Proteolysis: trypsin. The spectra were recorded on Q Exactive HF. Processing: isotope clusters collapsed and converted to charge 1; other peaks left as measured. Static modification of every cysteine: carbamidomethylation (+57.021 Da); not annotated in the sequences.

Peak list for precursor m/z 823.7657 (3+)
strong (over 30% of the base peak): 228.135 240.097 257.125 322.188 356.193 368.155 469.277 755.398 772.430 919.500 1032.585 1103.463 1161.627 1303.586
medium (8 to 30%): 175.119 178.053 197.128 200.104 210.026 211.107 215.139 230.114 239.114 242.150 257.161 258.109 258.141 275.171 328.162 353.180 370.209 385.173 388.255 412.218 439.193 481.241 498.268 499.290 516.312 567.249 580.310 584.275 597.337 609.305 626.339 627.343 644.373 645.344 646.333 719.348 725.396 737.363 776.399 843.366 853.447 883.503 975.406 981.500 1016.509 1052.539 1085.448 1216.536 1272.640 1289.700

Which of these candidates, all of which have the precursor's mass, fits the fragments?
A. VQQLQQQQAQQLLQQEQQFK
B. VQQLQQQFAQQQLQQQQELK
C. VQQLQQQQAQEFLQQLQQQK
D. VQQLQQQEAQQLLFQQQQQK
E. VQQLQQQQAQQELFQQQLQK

The answer is VQQLQQQQAQQELFQQQLQK, option E. The b and y ions that match come to 11 for A, 6 for B, 13 for C, 7 for D and 16 for E.

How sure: 0.99
Labelled peaks:
y7 919.50
b3 356.19
y8 1032.59
b2 228.14
y6 772.43
y9 1161.63
int(QQ) 257.13
int(QE-H2O) 240.10
b4 469.28
y6-NH3 755.40
b5 597.34
y5 644.37
int(QQL) 370.21
int(QL) 242.15
y4 516.31
y3 388.26
b7 853.45
y2 275.17
b6 725.40
int(QE) 258.11
y5-NH3 627.34
b9 1052.54
y4-NH3 499.29
int(QQA) 328.16
int(QQLQ) 498.27
b5-NH3 580.31
y10²⁺ 645.34
b2-NH3 211.11
int(QA) 200.10
y2-H2O 257.16
int(QE-CO) 230.11